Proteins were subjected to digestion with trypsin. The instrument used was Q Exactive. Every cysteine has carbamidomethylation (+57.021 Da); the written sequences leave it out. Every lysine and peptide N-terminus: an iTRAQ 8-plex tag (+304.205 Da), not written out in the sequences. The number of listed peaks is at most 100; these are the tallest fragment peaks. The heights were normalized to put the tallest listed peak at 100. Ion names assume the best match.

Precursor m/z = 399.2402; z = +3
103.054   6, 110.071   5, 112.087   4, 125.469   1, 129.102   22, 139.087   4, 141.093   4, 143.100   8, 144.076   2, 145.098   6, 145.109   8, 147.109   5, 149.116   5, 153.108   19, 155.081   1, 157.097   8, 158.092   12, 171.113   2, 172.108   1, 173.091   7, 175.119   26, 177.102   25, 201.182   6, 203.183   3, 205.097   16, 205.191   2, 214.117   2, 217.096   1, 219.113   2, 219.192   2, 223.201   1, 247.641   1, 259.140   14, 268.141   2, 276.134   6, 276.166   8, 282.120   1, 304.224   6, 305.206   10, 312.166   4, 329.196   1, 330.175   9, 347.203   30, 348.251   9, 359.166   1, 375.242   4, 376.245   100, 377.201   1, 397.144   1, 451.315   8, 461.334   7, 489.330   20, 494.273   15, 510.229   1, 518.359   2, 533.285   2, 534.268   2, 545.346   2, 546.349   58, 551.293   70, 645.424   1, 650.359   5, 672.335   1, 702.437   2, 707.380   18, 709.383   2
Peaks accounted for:
  112.087 Imm-R-NH3
  129.102 internal GV-CO
  145.098 internal AT-CO
  155.081 internal AT-H2O
  157.097 internal GV
  158.092 y1-NH3
  171.113 internal LG
  173.091 internal AT
  175.119 y1
  177.102 internal GF-CO
  205.097 internal GF
  214.117 internal GVG
  219.113 internal FA
  247.641 y4²⁺
  259.140 y2-NH3
  276.134 internal GFA
  276.166 y2
  329.196 y3-H2O
  330.175 y3-NH3
  347.203 y3
  348.251 a1
  376.245 b1
  461.334 a2
  489.330 b2
  494.273 y4
  518.359 a3
  533.285 y5-H2O
  534.268 y5-NH3
  546.349 b3
  551.293 y5
  645.424 b4
  650.359 y6
  702.437 b5
  707.380 y7
First choice: ALGVGFATR (confident)
Chemical formula: C47[13C]7H90N15[15N]O14; Monoisotopic mass: 1194.7028 Da; Share of listed intensity explained: 80%; Bond coverage: 8 of 8; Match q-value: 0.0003; Precursor neutral mass: 1194.699 Da; Residues whose order the peaks leave open: none